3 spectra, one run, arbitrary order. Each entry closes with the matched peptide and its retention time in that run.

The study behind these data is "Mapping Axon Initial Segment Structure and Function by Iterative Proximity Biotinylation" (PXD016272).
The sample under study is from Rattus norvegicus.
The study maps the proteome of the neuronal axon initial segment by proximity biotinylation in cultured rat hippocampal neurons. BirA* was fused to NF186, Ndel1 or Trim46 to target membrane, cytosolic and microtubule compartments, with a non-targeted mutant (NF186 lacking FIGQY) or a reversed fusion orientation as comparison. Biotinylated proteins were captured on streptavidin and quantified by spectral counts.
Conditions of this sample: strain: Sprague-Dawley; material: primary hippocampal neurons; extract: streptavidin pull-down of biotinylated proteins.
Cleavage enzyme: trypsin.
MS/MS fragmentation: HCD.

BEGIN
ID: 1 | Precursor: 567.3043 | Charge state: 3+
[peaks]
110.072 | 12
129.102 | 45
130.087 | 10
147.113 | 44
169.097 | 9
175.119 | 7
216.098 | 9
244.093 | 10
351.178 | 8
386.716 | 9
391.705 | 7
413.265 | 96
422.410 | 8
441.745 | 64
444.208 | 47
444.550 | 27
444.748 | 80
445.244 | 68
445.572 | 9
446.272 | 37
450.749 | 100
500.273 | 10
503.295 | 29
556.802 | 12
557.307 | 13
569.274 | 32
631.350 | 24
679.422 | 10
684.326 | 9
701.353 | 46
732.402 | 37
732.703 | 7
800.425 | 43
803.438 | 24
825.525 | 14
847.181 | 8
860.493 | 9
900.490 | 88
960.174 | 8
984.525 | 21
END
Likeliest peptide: VKEESQVPATQTVQR [0.99]
Assigned peaks:
internal-PA 169.097
y1 175.119
internal-SQ 216.098
b6(2+) 351.178
b7-H2O(2+) 391.705
y8-H2O(2+) 441.745
internal-ESQV 444.208
y8(2+) 450.749
y4 503.295
y5 631.350
b6-NH3 684.326
b6 701.353
y6 732.402
y7 803.438
y8 900.490
Eluted at 24.1 min

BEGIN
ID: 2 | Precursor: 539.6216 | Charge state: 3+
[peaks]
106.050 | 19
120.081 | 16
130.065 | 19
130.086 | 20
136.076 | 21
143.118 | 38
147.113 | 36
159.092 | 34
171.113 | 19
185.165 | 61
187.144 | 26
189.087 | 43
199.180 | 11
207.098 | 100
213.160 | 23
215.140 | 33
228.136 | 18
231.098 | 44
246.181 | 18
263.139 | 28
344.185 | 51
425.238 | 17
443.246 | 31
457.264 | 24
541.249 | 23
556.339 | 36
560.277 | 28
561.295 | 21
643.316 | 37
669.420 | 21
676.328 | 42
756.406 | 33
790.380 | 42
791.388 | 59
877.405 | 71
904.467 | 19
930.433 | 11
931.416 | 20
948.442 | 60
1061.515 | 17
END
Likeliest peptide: VLTELLASNDEWVK [0.99]
Assigned peaks:
y1-NH3 130.086
y1 147.113
imm W 159.092
a2 185.165
internal-LT-CO 187.144
b2 213.160
internal-LT 215.140
internal-TE 231.098
y2 246.181
b4-H2O 425.238
b4 443.246
internal-LTEL 457.264
b5 556.339
y4 561.295
y11-H2O(2+) 643.316
b6 669.420
y5 676.328
y6 790.380
y7 877.405
y8-H2O 930.433
y8-NH3 931.416
y8 948.442
y9 1061.515
Eluted at 74.7 min

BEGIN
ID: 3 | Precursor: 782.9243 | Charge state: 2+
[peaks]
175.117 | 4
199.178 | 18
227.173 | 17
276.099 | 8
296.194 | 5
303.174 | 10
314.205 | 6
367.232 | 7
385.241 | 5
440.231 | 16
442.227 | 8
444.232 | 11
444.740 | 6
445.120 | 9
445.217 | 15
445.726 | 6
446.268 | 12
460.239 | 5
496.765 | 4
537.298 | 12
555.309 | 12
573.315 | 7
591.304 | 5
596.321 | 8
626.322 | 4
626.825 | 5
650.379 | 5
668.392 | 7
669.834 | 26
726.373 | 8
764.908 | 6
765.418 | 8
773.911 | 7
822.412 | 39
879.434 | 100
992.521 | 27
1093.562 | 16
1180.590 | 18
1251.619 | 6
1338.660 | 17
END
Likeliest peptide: ILSASTIGPEGVHQR [0.99]
Assigned peaks:
y1 175.117
a2 199.178
b2 227.173
b3-H2O 296.194
y2 303.174
b3 314.205
b4-H2O 367.232
b4 385.241
y3 440.231
y9(2+) 496.765
b6-H2O 555.309
b6 573.315
y5 596.321
y12(2+) 626.322
y12(2+)+i 626.825
b7-H2O 668.392
y13(2+) 669.834
y14(2+) 726.373
precursor-H2O(2+) 773.911
y7 822.412
y8 879.434
y9 992.521
y10 1093.562
y11 1180.590
y12 1251.619
y13 1338.660
Eluted at 46.5 min